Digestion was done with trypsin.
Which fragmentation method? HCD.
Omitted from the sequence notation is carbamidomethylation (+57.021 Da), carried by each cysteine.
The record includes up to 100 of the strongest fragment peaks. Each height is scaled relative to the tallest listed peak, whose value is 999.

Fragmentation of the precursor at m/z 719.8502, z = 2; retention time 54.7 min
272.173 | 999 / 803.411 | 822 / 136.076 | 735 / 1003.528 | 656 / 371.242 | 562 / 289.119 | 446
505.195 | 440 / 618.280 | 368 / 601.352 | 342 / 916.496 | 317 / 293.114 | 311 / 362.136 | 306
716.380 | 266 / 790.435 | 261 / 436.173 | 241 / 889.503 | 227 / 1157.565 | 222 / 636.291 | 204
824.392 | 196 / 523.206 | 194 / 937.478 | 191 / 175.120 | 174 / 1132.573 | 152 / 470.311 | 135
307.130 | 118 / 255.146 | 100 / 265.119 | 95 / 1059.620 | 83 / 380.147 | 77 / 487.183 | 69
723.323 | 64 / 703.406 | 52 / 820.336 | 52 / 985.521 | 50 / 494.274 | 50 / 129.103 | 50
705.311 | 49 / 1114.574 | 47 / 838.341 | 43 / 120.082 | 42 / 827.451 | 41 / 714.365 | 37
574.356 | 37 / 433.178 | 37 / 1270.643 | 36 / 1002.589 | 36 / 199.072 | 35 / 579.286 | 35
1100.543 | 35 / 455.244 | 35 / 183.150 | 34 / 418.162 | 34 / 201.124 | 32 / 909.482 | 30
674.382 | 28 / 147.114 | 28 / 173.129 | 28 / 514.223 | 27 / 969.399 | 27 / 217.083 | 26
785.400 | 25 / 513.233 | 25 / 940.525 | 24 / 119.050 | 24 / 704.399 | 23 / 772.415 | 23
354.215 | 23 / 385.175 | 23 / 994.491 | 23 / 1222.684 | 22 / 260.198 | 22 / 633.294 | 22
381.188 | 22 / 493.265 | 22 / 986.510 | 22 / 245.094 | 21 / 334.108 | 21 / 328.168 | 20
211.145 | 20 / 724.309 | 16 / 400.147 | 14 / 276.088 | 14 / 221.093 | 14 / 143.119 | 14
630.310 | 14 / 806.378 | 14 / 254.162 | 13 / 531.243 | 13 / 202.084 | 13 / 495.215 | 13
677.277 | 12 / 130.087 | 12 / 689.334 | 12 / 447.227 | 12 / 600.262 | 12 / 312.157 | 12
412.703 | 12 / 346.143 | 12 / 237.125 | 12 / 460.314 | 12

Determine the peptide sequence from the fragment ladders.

With a charge of 2+, the precursor at m/z 719.8502 amounts to 1437.686 Da as a neutral molecule.

y ladder from the C-terminus, baseline water + proton = 19.018:
y1 175.120: +156.102 = R
y2 272.173: +97.053 = P
y3 371.242: +99.069 = V
y4 470.311: +99.069 = V
y5 601.352: +131.041 = M
y6 716.380: +115.028 = D
y7 803.411: +87.031 = S
y8 916.496: +113.085 = L/I
y9 1003.528: +87.032 = S
y10 1132.573: +129.045 = E
Remainder from the last y ion to MH+: 306.12 = an unread stretch

From the N-terminus, the b series, with one proton (1.007) as its origin:
b 307.130: +306.123 = an unread stretch
b 436.173: +129.043 = E
b 523.206: +87.033 = S
b 636.291: +113.085 = L/I
b 723.323: +87.032 = S
b 969.399: +246.076 = tentatively D + M, order unknown

Sequence with mass gaps: <gap 306.123>ESLSDMVVPR. I and L are not distinguished.

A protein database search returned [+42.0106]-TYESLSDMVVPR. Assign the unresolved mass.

The gap of 306.123 is [+42.0106]-TY, calculated 306.122.
Peptide mass: 1437.681 Da (calculated).

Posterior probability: 0.99
Annotation:
y2 272.173
y7 803.411
Imm-Y 136.076
y9 1003.528
y3 371.242
b2-H2O 289.119
b4-H2O 505.195
b5-H2O 618.280
y5 601.352
y8 916.496
internal YE 293.114
internal YES-H2O 362.136
y6 716.380
b3 436.173
b5 636.291
b4 523.206
y1 175.120
y10 1132.573
y4 470.311
b2 307.130
y2-NH3 255.146
internal YE-CO 265.119
internal YES 380.147
b6 723.323
b7-H2O 820.336
y9-H2O 985.521
b6-H2O 705.311
internal SDMV 433.178
internal ES-H2O 199.072
b3-H2O 418.162
internal SL 201.124
internal SL-CO 173.129
b8 969.399
internal ES 217.083
y7-H2O 785.400
y3-NH3 354.215
y9-H2O++ 493.265
y9-NH3 986.510
internal SDM 334.108
y2-H2O 254.162
a4 495.215
internal DMV 346.143